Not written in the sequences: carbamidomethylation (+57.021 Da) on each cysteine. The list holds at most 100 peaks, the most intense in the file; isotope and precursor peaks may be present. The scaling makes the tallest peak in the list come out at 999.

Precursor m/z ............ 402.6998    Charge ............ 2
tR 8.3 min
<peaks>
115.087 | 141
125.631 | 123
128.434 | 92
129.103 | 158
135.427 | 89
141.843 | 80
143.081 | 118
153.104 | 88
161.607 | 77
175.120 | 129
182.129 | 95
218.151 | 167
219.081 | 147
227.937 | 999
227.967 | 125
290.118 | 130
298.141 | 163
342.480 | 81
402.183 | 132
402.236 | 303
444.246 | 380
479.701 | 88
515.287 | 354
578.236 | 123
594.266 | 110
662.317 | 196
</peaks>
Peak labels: 218.151 [y2 +AK]; 444.246 [y4 +PE]; 515.287 [y5 +A]; 662.317 [y6 +M(ox)]; 143.081 [b2 +AA]; 290.118 [b3 +M(ox)]; 129.103 [y1-H2O]; 115.087 [a2]; 298.141 [int. APE]
Best hit: AAM(ox)APEAK, 99%
Modified residues: oxidation on M3
Calculated monoisotopic mass: 803.3847 Da
Cleavages seen: 4 of 7
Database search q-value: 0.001
Precursor neutral mass: 803.385 Da
Residues whose order the peaks leave open: P5-E6, A7-K8

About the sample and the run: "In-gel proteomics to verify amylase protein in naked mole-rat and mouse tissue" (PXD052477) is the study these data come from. Species listed for the study: Mus musculus and Heterocephalus glaber. The sample: extract: in-gel tryptic digest. The proteins underwent trypsin digestion. Peptides were fragmented with HCD and the spectra were recorded on Orbitrap Exploris 480.